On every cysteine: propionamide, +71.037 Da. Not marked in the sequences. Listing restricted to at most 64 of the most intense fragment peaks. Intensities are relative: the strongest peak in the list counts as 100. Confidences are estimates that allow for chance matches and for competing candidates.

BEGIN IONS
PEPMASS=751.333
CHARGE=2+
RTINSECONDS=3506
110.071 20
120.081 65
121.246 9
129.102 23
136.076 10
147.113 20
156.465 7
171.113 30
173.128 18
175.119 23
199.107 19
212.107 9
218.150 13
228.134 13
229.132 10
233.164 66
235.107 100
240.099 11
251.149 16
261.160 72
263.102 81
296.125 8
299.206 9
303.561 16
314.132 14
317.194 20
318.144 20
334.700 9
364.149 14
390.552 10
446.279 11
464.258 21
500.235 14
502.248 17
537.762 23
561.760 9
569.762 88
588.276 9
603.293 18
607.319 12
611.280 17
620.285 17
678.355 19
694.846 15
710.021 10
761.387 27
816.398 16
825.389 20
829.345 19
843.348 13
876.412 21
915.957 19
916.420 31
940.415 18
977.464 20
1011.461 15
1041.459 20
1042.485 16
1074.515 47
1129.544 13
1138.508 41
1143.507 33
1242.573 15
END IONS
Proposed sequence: DFTPTDM(ox)AE(me)FAAR
P(correct): 90%
Other possibilities: none in contention
PTMs: oxidation on M7 and methylation on E9 | Chemical formula: C65H96N16O23S | Share of listed intensity explained: 54% | Cleavages seen: 10 of 12 | Source protein: 3-ketoacyl-CoA thiolase, mitochondrial (ACAA2, Q3T0R7) | Protein positions: 26-38 | Residues whose order the peaks leave open: D1-F2
Interpreted peaks: 175.119 y1, 317.194 y3, 464.258 y4, 607.319 y5, 678.355 y6, 825.389 y7, 940.415 y8, 1041.459 y9, 1138.508 y10, 569.762 y10++, 620.285 y11++, 263.102 b2, 364.149 b3, 761.387 y7-CH4SO, 876.412 y8-CH4SO, 977.464 y9-CH4SO, 1074.515 y10-CH4SO, 537.762 y10-CH4SO++, 611.280 y11-H2O++, 235.107 a2, 171.113 internal-TP-CO, 199.107 internal-TP, 296.125 internal-PTD-H2O, 314.132 internal-PTD, 120.081 immonium F

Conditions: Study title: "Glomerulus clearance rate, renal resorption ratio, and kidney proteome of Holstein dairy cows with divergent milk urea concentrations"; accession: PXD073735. Organism of origin: Bos taurus. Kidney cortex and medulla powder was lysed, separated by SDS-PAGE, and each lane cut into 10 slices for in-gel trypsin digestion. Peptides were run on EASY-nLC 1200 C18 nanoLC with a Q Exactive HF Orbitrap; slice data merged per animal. The sample: strain: German Holstein; material: kidney cortex and medulla; medium: total mixed ration, 15% crude protein. Proteolytic enzyme: trypsin. Source instrument: Q Exactive HF.